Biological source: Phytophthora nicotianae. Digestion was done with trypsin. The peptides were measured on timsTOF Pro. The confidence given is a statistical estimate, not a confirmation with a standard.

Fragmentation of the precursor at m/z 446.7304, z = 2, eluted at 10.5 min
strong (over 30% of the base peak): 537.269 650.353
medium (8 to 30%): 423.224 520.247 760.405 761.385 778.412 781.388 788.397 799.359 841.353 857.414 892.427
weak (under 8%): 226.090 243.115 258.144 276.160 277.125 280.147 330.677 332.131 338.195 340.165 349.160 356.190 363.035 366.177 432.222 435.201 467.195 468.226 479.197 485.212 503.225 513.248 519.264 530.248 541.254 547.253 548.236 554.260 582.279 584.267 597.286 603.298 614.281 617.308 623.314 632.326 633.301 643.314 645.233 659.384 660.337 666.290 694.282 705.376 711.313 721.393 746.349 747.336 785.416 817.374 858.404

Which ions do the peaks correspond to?
m/z 650.353: y5
m/z 537.269: y4
m/z 778.412: y6
m/z 761.385: y6-NH3
m/z 423.224: y3
m/z 760.405: y6-H2O
m/z 520.247: y4-NH3
m/z 276.160: y2
m/z 746.349: b6
m/z 519.264: y4-H2O
m/z 356.190: b3
m/z 258.144: y2-H2O
m/z 617.308: b5

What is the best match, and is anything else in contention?
1. NQINFEK 99%

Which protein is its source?
ATP synthase F0 subunit 8 (atp8, A0A222AK33), residues 54 to 60.

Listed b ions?
b3, b5 and b6.